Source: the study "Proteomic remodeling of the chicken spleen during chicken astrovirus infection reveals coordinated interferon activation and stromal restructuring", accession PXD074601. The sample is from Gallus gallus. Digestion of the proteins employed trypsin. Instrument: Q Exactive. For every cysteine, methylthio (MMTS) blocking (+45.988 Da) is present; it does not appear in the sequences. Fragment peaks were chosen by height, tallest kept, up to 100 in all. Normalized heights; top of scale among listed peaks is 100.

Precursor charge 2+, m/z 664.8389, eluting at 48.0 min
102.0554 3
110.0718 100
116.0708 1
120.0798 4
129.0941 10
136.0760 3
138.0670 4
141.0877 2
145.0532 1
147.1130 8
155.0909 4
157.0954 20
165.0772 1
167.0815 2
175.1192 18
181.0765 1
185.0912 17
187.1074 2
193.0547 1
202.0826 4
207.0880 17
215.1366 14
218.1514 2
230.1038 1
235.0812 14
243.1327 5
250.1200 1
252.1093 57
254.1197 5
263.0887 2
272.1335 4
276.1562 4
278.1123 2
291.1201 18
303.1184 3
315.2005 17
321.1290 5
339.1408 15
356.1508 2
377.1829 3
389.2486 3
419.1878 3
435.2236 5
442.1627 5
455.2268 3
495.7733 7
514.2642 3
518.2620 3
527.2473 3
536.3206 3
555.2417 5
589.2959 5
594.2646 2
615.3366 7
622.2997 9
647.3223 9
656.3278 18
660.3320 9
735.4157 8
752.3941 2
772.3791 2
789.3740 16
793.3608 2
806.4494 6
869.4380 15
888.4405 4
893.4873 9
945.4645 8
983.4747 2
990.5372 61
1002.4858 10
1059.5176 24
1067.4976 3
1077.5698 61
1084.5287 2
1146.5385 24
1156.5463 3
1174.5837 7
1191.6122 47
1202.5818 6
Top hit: HNSPSAAQFITR
Est. probability: 99%
Runners-up: none in contention
Theoretical neutral mass: 1327.6633 Da
Precursor error: -0.0 ppm
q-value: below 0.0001
Protein match: Aminopeptidase like 1 (NPEPL1, F1NSZ4)
Protein positions: 86-97
Organism: Gallus gallus
Residues whose order the peaks leave open: A7-Q8, I10-T11
Peak labels:
- 110.0718: imm. H
- 120.0798: imm. F
- 175.1192: y1
- 202.0826: int NS
- 235.0812: b2-NH3
- 252.1093: b2
- 321.1290: b3-H2O
- 339.1408: b3
- 389.2486: y3
- 455.2268: int PSAAQ
- 495.7733: y9 2+
- 536.3206: y4
- 594.2646: b6
- 656.3278: prec-NH3 2+
- 735.4157: y6
- 793.3608: b8
- 806.4494: y7
- 893.4873: y8
- 990.5372: y9
- 1077.5698: y10
- 1174.5837: y11-NH3
- 1191.6122: y11
Probably co-isolated: SPSGGGVEAAVEDR (2+), giving b2 185.0912, y3 419.1878, y5 589.2959, y6 660.3320, y7 789.3740, y8 888.4405, y9 945.4645, y10 1002.4858, y12 1146.5385